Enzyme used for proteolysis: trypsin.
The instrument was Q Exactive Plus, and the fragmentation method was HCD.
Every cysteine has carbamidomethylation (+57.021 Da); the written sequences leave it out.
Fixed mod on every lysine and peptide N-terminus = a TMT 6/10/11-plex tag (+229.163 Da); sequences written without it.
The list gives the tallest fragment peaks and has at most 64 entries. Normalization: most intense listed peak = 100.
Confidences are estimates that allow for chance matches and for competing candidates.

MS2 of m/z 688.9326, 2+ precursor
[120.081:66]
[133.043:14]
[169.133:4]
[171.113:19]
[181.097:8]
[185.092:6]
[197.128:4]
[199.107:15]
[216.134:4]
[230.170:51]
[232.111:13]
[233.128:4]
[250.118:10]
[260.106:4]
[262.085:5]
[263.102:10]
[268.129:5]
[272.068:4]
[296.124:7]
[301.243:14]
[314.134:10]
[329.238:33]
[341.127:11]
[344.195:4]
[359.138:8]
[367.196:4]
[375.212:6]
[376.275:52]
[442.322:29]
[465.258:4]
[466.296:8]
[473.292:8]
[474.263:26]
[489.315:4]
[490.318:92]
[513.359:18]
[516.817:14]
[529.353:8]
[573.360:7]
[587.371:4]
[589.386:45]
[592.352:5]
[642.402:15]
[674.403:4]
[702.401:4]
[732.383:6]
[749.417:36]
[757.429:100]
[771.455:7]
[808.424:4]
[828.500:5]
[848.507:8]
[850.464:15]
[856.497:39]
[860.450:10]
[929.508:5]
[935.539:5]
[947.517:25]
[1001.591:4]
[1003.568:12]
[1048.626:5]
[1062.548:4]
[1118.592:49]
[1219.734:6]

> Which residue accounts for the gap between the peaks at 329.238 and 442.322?
The gap equals 113.084 and corresponds to leucine or isoleucine (L/I), which has a residue mass of 113.084.

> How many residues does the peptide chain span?
It contains 8 residues.

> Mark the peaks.
376.275 (y1 +K) | 848.507 (y5) | 935.539 (y6 +S) | 1048.626 (y7 +L) | 329.238 (b1 +V) | 442.322 (b2 +L) | 529.353 (b3 +S) | 1001.591 (b7) | 473.292 (y2-H2O) | 301.243 (a1) | 120.081 (F immonium) | 230.170 (whole tag)

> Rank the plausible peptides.
1. VLSPFIDK - fairly confident
Likely co-fragmented peptide: VLAEDVFDPTCVNK (3+, m/z 689.04): 490.318 (y2) | 513.359 (b3) | 589.386 (y3) | 642.402 (b4) | 749.417 (y4) | 757.429 (b5) | 850.464 (y5) | 856.497 (b6) | 947.517 (y6) | 1003.568 (b7) | 1062.548 (y7) | 1118.592 (b8)